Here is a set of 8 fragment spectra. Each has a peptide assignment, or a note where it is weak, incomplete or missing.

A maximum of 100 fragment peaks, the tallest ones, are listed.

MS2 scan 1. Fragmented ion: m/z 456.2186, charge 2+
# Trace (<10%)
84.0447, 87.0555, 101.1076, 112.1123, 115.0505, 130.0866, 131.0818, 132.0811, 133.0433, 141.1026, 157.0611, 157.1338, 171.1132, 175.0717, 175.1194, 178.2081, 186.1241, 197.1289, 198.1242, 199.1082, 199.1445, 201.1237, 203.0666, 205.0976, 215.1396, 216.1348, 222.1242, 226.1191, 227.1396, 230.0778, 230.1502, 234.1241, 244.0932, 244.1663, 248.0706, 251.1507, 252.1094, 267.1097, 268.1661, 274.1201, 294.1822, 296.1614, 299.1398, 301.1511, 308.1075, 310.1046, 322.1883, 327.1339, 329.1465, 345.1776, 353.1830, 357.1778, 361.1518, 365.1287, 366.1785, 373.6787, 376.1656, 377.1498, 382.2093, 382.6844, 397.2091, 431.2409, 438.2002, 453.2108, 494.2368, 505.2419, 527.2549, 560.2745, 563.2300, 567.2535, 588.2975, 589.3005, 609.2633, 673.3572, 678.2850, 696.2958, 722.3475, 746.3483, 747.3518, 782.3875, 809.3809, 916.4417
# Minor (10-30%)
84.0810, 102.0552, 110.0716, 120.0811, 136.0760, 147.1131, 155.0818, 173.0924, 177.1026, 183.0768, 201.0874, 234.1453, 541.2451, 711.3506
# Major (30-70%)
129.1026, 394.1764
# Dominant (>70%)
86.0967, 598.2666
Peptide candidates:
#1 EALGFC(cam)SK	firm
Precursor error: +0.9 ppm
Interpreted peaks:
y1	147.1131
y2	234.1453
y3	394.1764
y4	541.2451
y5	598.2666
y6	711.3506
y7	782.3875
b2	201.0874
y1-H2O	129.1026
y1-NH3	130.0866
y2-H2O	216.1348
y3-H2O	376.1656
y3-NH3	377.1498
b2-H2O	183.0768
b3-H2O	296.1614
b4-H2O	353.1830
a1	102.0552
a2	173.0924
internal LG	171.1132
internal GF-CO	177.1026
internal GF	205.0976
internal C(cam)S	248.0706
internal FC(cam)	308.1075
internal GFC(cam)	365.1287
E-H2O immonium	84.0447
K-NH3 immonium	84.0810
L/I immonium	86.0967
K immonium	101.1076
F immonium	120.0811
C(cam) immonium	133.0433

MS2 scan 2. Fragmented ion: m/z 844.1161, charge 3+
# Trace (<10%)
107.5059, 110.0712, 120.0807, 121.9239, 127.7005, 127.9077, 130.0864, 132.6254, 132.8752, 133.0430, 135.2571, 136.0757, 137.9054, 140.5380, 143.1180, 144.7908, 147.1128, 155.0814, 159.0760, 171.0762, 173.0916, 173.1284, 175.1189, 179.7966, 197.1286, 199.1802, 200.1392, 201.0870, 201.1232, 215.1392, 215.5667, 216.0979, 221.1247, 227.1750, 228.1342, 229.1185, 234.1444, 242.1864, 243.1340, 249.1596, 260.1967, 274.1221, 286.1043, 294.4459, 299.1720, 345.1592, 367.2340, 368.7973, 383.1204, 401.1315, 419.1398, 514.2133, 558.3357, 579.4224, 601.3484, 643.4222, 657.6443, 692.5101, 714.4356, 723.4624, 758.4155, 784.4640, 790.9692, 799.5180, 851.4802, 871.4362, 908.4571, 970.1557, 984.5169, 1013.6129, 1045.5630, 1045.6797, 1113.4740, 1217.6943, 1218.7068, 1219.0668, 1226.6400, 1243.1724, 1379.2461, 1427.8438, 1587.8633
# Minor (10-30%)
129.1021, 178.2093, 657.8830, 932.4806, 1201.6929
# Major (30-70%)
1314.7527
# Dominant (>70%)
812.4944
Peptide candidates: no reliable match

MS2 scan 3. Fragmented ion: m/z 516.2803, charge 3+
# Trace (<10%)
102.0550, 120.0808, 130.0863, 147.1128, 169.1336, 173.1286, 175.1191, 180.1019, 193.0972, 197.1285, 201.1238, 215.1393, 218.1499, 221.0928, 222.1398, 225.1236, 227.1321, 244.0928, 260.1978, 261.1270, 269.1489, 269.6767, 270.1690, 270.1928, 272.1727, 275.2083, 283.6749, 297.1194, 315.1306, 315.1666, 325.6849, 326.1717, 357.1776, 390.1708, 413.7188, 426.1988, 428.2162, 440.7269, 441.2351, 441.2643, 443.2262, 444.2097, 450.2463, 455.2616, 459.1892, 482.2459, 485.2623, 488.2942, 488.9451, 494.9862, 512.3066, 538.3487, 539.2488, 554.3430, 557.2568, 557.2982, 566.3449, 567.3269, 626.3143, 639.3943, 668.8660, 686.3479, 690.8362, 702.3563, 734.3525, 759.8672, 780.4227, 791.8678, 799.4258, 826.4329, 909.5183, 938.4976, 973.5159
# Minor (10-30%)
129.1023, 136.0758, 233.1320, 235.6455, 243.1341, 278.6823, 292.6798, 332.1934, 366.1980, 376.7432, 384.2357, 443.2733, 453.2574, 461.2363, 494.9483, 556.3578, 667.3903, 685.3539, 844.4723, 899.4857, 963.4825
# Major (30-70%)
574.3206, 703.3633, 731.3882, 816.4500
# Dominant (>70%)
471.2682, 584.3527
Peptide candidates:
#1 RLNSLM(ox)LEIENAK	firm
Precursor error: +0.4 ppm
Interpreted peaks:
y1	147.1128
y2	218.1499
y3	332.1934
y4	461.2363
y5	574.3206
y6	703.3633
y7	816.4500
y8	963.4825
y8^2	482.2459
b2	270.1928
b3	384.2357
b4	471.2682
b5	584.3527
b5^2	292.6798
b6	731.3882
b6^2	366.1980
b7	844.4723
b8	973.5159
y1-H2O	129.1023
y1-NH3	130.0863
y2-NH3	201.1238
y3-NH3	315.1666
y4-H2O	443.2262
y4-NH3	444.2097
y5-NH3	557.2982
y6-H2O	685.3539
y7-NH3	799.4258
y8-CH4SO	899.4857
y8-CH4SO^2	450.2463
b4-H2O	453.2574
b4-H2O^2	227.1321
b5-H2O	566.3449
b5-NH3	567.3269
b5-H2O^2	283.6749
b6-CH4SO	667.3903
b8-CH4SO	909.5183
a4	443.2733
a5	556.3578
parent-CH4SO^3	494.9483
internal LE-CO	215.1393
internal LE-H2O	225.1236
internal LM(ox)-CO	233.1320
internal LE	243.1341
internal EN	244.0928
internal LM(ox)	261.1270
internal ENA-H2O	297.1194
internal ENA	315.1306
internal IEN	357.1776
internal M(ox)LE	390.1708
internal IENA	428.2162
internal LEIE	485.2623
E immonium	102.0550
y6-H2O+i	686.3479

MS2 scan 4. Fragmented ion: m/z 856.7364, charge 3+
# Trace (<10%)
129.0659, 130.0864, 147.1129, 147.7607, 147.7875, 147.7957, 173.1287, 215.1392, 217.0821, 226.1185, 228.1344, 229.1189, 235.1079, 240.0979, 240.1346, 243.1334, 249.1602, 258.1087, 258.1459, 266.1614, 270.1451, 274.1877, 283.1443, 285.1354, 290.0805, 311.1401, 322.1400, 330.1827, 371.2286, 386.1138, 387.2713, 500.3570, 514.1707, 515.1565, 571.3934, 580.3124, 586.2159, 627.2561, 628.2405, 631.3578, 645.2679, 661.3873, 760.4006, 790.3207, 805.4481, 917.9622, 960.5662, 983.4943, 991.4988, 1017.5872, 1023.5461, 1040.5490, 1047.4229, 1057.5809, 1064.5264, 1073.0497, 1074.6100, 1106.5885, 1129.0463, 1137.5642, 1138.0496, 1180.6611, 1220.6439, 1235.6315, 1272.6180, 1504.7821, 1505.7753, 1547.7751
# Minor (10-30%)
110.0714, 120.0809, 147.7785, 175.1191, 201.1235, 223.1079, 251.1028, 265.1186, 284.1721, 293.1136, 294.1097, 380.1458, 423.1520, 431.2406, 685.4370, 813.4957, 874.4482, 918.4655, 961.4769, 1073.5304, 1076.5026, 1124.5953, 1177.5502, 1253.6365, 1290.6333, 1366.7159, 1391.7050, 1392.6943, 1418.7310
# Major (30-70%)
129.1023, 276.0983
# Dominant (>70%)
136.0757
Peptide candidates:
#1 (ac)-SYEYFSSLEKLTDSNESLFHK via the M+2 peak	firm
Interpreted peaks:
y1	147.1129
y2	284.1721
y3	431.2406
y5	631.3578
y6	760.4006
y7	874.4482
y8	961.4769
y9	1076.5026
y10	1177.5502
y11	1290.6333
y12	1418.7310
y13	1547.7751
y16^2	917.9622
y17^2	991.4988
b2	293.1136
y1-H2O	129.1023
y1-NH3	130.0864
y2-H2O	266.1614
y11-H2O	1272.6180
y18-NH3^2	1064.5264
y19-NH3^2	1129.0463
a2	265.1186
internal FSS	322.1400
internal LEK	371.2286
H immonium	110.0714
F immonium	120.0809
Y immonium	136.0757
y16^2+i	918.4655

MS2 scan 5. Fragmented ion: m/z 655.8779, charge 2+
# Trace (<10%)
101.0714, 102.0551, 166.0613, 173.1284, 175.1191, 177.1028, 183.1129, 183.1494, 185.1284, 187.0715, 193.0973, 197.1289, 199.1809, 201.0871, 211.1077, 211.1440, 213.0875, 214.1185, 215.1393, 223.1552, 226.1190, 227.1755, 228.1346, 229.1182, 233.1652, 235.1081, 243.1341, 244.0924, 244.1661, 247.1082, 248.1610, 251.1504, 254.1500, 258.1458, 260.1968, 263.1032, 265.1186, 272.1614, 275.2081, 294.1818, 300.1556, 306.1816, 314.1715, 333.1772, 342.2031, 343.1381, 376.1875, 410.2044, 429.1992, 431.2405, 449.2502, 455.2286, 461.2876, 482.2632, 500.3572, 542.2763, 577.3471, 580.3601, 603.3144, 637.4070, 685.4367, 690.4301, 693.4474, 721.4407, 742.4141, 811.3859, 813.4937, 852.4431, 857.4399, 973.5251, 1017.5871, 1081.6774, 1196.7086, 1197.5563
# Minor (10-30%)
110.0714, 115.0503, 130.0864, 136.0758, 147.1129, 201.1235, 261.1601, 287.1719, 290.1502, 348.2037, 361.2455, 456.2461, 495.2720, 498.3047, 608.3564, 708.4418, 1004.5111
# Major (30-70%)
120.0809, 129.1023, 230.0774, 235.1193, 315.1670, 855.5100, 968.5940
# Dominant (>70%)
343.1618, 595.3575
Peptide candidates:
#1 (ac)-ADILFLPHITK via the M+1 peak	good
Interpreted peaks:
y1	147.1129
y2	248.1610
y3	361.2455
y4	498.3047
y5	595.3575
y6	708.4418
y7	855.5100
y8	968.5940
y9	1081.6774
y10	1196.7086
y1-H2O	129.1023
y1-NH3	130.0864
y5-H2O	577.3471
y6-H2O	690.4301
a2	201.0871
a3	314.1715
internal DIL	342.2031
internal LPH	348.2037
internal PHIT	449.2502
internal LPHI	461.2876
internal FLPH	495.2720
H immonium	110.0714
F immonium	120.0809

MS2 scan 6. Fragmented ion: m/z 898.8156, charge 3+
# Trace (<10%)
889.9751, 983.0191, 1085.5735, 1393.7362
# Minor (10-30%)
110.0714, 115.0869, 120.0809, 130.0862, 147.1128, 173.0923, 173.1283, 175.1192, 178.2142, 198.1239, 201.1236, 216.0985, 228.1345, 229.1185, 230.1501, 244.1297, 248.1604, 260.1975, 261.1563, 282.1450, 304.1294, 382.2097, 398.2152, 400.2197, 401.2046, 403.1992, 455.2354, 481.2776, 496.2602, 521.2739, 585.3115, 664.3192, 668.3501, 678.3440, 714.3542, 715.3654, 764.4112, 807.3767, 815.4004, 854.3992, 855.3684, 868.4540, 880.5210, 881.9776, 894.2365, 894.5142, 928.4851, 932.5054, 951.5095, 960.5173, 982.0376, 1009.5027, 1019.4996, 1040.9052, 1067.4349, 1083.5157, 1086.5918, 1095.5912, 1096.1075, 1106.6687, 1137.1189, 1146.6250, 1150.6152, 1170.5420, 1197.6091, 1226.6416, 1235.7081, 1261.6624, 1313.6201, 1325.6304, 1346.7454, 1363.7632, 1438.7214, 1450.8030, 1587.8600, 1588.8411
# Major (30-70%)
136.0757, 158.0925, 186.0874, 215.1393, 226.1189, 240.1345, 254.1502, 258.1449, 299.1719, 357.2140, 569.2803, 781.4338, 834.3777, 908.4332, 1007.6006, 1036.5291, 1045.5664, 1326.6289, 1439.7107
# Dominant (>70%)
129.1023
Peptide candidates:
#1 (ac)-NALTVGIGTIM(ox)DSQEVLIIVNGHNK	good
Precursor error: +7.1 ppm
Interpreted peaks:
y1	147.1128
y2	261.1563
y3	398.2152
y4	455.2354
y5	569.2803
y6	668.3501
y7	781.4338
y8	894.5142
y9	1007.6006
y10	1106.6687
y11	1235.7081
y12	1363.7632
y13	1450.8030
y1-H2O	129.1023
y1-NH3	130.0862
y2-NH3	244.1297
y7-NH3	764.4112
y12-NH3	1346.7454
H immonium	110.0714

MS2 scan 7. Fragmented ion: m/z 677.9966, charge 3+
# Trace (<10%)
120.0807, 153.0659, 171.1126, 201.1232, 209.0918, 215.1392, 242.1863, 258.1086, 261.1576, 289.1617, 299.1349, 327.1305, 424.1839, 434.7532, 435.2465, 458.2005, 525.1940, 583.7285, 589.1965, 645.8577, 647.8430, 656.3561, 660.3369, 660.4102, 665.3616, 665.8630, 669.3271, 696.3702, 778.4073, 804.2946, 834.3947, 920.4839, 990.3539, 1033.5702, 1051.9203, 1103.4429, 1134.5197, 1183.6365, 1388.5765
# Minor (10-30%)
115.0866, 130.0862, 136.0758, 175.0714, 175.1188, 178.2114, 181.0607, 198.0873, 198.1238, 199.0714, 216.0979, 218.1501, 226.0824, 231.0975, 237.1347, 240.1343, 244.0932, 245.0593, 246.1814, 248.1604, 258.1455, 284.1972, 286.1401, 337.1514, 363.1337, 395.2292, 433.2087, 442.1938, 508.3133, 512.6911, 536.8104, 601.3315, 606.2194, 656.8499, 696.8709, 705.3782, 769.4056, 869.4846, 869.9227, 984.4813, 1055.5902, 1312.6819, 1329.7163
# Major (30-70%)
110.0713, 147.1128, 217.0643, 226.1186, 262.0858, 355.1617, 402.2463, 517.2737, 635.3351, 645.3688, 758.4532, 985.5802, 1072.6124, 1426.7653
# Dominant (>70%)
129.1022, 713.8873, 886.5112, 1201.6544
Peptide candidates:
#1 M(ox)NTNEPQESVQIKDLNR	firm
Precursor error: -0.6 ppm
Interpreted peaks:
y1	175.1188
y2	289.1617
y3	402.2463
y4	517.2737
y5	645.3688
y6	758.4532
y7	886.5112
y8	985.5802
y9	1072.6124
y9^2	536.8104
y10	1201.6544
y10^2	601.3315
y11	1329.7163
y11^2	665.3616
y12	1426.7653
y12^2	713.8873
y13^2	778.4073
b2	262.0858
b3	363.1337
b5	606.2194
y7-NH3	869.4846
y7-H2O^2	434.7532
y7-NH3^2	435.2465
y9-NH3	1055.5902
y10-H2O	1183.6365
y11-NH3	1312.6819
y11-H2O^2	656.3561
y11-NH3^2	656.8499
y12-NH3^2	705.3782
y13-H2O^2	769.4056
b2-CH4SO	198.0873
b2-NH3	245.0593
b3-CH4SO	299.1349
b5-NH3	589.1965
internal PQ-CO	198.1238
internal NT	216.0979
internal NE-H2O	226.0824
internal PQ	226.1186
internal IK	242.1863
internal NE	244.0932
internal QE	258.1086
internal EPQ-H2O	337.1514
internal EPQ	355.1617
internal TNEP	442.1938
internal PQESVQ	669.3271
y11^2+i	665.8630

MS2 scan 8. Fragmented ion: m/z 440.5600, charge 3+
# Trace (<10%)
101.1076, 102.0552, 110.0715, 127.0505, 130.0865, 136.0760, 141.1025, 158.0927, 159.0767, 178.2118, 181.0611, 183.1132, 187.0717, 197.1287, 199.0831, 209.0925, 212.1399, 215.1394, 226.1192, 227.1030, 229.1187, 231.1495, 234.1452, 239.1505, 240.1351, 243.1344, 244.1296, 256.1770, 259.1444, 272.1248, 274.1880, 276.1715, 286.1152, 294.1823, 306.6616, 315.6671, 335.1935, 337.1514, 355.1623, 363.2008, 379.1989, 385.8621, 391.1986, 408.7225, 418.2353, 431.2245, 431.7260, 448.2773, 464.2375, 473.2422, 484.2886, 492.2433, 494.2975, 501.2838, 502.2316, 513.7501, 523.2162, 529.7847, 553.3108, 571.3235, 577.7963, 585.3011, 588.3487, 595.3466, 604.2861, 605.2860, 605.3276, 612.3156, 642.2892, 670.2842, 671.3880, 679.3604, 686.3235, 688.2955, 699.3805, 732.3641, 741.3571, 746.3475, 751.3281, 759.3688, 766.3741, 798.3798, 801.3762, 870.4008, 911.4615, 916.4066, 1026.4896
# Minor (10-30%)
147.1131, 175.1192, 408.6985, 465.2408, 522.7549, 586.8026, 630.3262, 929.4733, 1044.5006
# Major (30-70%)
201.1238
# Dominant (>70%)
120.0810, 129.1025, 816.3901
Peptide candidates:
#1 (ac)-M(ox)QIAKAN(deam)LDEK	tentative
#2 (ac)-M(ox)QIAKANLDEK via the M+1 peak	speculative
Interpreted peaks, taking the likeliest candidate:
y1	147.1131
b4	502.2316
b5	630.3262
b5^2	315.6671
b7	816.3901
b7^2	408.6985
b8	929.4733
b8^2	465.2408
b9	1044.5006
b9^2	522.7549
y1-H2O	129.1025
y1-NH3	130.0865
y6-NH3^2	337.1514
b5-H2O	612.3156
b5-H2O^2	306.6616
b7-H2O	798.3798
b8-H2O	911.4615
b9-H2O	1026.4896
b9-H2O^2	513.7501
K immonium	101.1076
E immonium	102.0552

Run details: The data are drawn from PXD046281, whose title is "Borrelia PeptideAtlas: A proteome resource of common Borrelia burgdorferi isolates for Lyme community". The sample was sourced from Borreliella burgdorferi. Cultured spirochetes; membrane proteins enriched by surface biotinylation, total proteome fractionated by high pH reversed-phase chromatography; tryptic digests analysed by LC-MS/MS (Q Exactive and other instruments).